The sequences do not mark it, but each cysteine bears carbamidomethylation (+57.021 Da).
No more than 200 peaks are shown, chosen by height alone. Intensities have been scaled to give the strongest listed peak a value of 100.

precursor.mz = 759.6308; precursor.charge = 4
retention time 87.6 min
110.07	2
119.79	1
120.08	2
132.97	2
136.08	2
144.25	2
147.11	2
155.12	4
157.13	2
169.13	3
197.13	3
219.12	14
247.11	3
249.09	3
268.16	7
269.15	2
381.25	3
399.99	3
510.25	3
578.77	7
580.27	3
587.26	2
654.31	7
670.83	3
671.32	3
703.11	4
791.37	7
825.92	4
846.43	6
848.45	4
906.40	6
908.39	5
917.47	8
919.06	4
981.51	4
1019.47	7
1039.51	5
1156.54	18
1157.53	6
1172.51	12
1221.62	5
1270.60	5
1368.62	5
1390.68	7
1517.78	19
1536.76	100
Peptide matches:
1. M(+15.99)VEGLM(+15.99)HDLNITIPVAIHLDHGSSFEK, probability 0.90
Mods: oxidation on M1 and oxidation on M6
Elemental formula: C133H211N35O42S2
Theoretical neutral mass: 3034.4892 Da
Mass error: +1.6 ppm
Share of listed intensity explained: 66%
Protein: Fructose-bisphosphate aldolase (fba, P67477)
Taxon: Staphylococcus aureus
Observed mass: 3034.494 Da
Order not shown by the fragments: M1-V2, E3-N10, I11-I13, P14-V15, A16-I17, G22-S23, S24-E26
Labelled peaks: y1 = 147.11, y4 = 510.25, y6 = 654.31, y7 = 791.37, y8 = 906.40, y9 = 1019.47, y10 = 1156.54, y10^2 = 578.77, y12^2 = 670.83, y14 = 1536.76, b2 = 247.11, b10 = 1172.51, y5-NH3 = 580.27, b12-H2O = 1368.62, a2 = 219.12, internal PV-CO = 169.13, internal PV = 197.13, internal PVA = 268.16, internal IPVA = 381.25, H immonium = 110.07, F immonium = 120.08

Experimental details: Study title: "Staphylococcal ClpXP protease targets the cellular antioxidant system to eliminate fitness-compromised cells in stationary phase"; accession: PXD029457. organism=Staphylococcus aureus. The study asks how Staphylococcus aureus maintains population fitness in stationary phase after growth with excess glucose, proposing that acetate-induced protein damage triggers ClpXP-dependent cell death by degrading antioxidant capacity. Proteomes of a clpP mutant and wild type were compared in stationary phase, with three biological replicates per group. For digestion, trypsin was used. Instrument | Orbitrap Fusion Lumos.